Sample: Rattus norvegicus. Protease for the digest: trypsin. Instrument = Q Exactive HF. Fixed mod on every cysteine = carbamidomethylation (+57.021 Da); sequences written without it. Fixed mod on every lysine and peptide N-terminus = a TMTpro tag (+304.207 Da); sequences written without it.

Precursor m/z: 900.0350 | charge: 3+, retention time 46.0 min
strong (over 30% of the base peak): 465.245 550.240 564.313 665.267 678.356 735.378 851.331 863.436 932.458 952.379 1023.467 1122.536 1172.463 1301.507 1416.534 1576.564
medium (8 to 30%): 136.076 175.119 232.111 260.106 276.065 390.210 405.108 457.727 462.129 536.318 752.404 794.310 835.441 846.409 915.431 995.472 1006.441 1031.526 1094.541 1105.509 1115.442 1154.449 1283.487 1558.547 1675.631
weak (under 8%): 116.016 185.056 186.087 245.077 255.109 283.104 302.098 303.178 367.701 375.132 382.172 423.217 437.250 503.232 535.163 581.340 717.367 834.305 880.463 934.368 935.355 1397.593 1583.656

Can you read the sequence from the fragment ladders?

The precursor sits at m/z 900.0350 with charge 3+, so the neutral mass is 2697.083 Da.

From a start of water plus a proton (19.018), the y ions read from the C-terminal end:
y1 175.119: +156.101 = R
y2 303.178: +128.059 = Q
y3 390.210: +87.032 = S
y4 550.240: +160.030 = C(+57.02)
y5 665.267: +115.027 = D
y6 794.310: +129.043 = E
y7 851.331: +57.021 = G
y8 952.379: +101.048 = T
y9 1115.442: +163.063 = Y
y10 1172.463: +57.021 = G
y11 1301.507: +129.044 = E
y12 1416.534: +115.027 = D
y13 1576.564: +160.030 = C(+57.02)
y14 1675.631: +99.067 = V
Between the last y ion and the whole peptide (MH+): 1022.46 = a gap, not read here

b ions in order from the N-terminus, measured from a proton (1.007):
b1 465.245: +464.238 = C(+57.02) with the terminal +304.21
b2 564.313: +99.068 = V
b3 678.356: +114.043 = N
b4 735.378: +57.022 = G
b5 863.436: +128.058 = Q
b6 1023.467: +160.031 = C(+57.02)
b7 1122.536: +99.069 = V
b9 1397.593: +275.057 = possibly C(+57.02) + D (order not shown)
b(n) 1583.656: +186.063 = possibly W, or A + D, or E + G (order not shown)

It matches CVNGQCVCDEGYTGEDCSQR, which is 2697.085 Da by calculation.

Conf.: confident, 99%
Marked peaks: [(175.119, "y1"), (303.178, "y2"), (390.210, "y3"), (550.240, "y4"), (665.267, "y5"), (794.310, "y6"), (851.331, "y7"), (952.379, "y8"), (1115.442, "y9"), (1172.463, "y10"), (1301.507, "y11"), (1416.534, "y12"), (1576.564, "y13"), (1675.631, "y14"), (465.245, "b1"), (564.313, "b2"), (678.356, "b3"), (735.378, "b4"), (863.436, "b5"), (1023.467, "b6"), (1122.536, "b7"), (1397.593, "b9"), (1583.656, "b11"), (834.305, "y7-NH3"), (934.368, "y8-H2O"), (935.355, "y8-NH3"), (1154.449, "y10-H2O"), (1283.487, "y11-H2O"), (1558.547, "y13-H2O"), (717.367, "b4-H2O"), (846.409, "b5-NH3"), (1006.441, "b6-NH3"), (1105.509, "b7-NH3"), (437.250, "a1"), (536.318, "a2"), (835.441, "a5"), (995.472, "a6"), (1094.541, "a7"), (186.087, "internal GQ"), (232.111, "internal CV-CO"), (245.077, "internal DE"), (260.106, "internal CV"), (276.065, "internal CD"), (302.098, "internal DEG"), (375.132, "internal VCD"), (405.108, "internal CDE"), (462.129, "internal CDEG"), (535.163, "internal CVCD"), (136.076, "imm(Y)")]